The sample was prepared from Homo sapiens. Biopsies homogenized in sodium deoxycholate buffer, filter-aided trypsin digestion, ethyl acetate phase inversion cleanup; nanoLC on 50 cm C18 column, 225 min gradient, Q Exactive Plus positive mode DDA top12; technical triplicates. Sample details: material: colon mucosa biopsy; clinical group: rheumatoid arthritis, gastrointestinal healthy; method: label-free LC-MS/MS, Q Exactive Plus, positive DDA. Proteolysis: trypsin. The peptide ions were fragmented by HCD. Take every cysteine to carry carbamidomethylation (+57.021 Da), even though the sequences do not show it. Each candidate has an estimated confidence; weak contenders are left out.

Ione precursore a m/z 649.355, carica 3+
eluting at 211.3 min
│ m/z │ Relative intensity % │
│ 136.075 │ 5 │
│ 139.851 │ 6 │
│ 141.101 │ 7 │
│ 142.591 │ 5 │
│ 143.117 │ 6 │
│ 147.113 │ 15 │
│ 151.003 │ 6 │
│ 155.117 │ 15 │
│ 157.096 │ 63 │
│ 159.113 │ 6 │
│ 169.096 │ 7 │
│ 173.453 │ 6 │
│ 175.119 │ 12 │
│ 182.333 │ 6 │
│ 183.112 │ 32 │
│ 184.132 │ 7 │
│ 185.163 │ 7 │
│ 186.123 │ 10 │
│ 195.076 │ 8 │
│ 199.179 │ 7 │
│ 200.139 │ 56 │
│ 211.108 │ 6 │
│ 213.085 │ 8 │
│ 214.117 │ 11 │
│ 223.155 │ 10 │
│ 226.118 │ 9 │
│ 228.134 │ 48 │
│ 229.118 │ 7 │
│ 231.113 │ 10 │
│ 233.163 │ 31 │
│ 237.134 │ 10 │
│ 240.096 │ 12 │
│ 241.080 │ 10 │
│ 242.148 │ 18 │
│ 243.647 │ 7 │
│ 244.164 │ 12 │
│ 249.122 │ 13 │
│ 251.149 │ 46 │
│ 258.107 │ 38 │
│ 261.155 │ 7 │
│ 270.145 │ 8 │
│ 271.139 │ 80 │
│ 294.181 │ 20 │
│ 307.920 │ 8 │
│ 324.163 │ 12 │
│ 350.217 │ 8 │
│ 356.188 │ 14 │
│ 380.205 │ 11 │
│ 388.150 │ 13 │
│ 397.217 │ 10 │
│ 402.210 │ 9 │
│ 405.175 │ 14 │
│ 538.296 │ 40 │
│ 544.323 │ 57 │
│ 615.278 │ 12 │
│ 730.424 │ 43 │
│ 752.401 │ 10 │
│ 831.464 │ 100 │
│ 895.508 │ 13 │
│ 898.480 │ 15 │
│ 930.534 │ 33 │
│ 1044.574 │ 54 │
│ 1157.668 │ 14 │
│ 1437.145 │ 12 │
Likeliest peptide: GVNLQEFLNVTSVHLFK isolated at M+1, high, 90%
Molecular formula: C90H141N23O25; Cleavages seen: 10 of 16; Neutral mass: 1945.043 Da (M+1 peak)
Labelled peaks: y1 at 147.113 | b2 at 157.096 | b3 at 271.139 | y2 at 294.181 | internal SVH at 324.163 | internal VHL at 350.217 | internal QEF at 405.175 | y4 at 544.323 | y6 at 730.424 | y7 at 831.464 | y8 at 930.534 | y9 at 1044.574 | y10 at 1157.668